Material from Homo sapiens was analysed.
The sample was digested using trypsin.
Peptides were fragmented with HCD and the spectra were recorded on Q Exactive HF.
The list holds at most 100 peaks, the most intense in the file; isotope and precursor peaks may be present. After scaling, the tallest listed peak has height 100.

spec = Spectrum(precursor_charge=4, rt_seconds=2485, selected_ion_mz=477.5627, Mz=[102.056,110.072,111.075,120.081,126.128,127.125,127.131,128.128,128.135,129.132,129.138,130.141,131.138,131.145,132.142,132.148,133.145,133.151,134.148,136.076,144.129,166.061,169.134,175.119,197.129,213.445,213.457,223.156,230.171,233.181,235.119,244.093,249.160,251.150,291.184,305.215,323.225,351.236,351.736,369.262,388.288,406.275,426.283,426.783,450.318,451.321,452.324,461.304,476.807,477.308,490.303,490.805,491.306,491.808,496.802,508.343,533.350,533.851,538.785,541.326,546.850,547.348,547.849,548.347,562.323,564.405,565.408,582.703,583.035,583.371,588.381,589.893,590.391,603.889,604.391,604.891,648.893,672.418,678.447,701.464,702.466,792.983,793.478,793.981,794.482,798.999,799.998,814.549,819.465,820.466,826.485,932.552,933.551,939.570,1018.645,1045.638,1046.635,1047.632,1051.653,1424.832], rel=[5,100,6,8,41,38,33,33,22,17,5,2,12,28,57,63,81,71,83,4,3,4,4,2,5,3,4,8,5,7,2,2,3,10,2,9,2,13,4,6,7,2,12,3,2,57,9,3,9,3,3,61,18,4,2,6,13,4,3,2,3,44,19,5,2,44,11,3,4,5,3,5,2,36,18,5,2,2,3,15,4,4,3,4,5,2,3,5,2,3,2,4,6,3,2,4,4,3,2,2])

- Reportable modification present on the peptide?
  Yes, record a TMTpro tag on the N-terminus, a TMTpro tag on K1 and a TMTpro tag on K8.

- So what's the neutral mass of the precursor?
  1906.222 Da, obtained as 4 × (m/z − 1.00728).

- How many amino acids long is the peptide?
  8 residues long.

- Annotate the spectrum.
  451.321 y1; 564.405 y2; 701.464 y3; 351.236 y3²⁺; 814.549 y4; 369.262 b1²⁺; 426.283 b2²⁺; 490.805 b3²⁺; 547.348 b4²⁺; 603.889 b5²⁺; 672.418 b6²⁺; 223.156 internal LH-CO; 244.093 internal NE; 251.150 internal LH; 102.056 E immonium; 110.072 H immonium; 305.215 whole tag; 126.128 reporter ion; 127.125 reporter ion; 127.131 reporter ion; 128.128 reporter ion; 128.135 reporter ion; 129.132 reporter ion; 129.138 reporter ion; 130.141 reporter ion; 131.138 reporter ion; 131.145 reporter ion; 132.142 reporter ion; 132.148 reporter ion; 133.145 reporter ion; 133.151 reporter ion; 134.148 reporter ion; 111.075 H immonium 13C; 351.736 y3²⁺ 13C; 426.783 b2²⁺ 13C; 452.324 y1 13C; 491.306 b3²⁺ 13C; 491.808 b3²⁺ 13C2; 547.849 b4²⁺ 13C; 548.347 b4²⁺ 13C2; 565.408 y2 13C; 604.391 b5²⁺ 13C; 604.891 b5²⁺ 13C2; 702.466 y3 13C

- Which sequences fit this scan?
  [+304.2071]-K[+304.2071]NEILHLK[+304.2071]
Assignment confidence: very strong, 99%

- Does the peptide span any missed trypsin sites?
  1 left uncut: after K1.

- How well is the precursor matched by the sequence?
  theoretical_mz=477.5619; error=+1.6 ppm.

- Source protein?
  Integrator complex assembly factor WDR73 (WDR73, Q6P4I2), residues 48 to 55.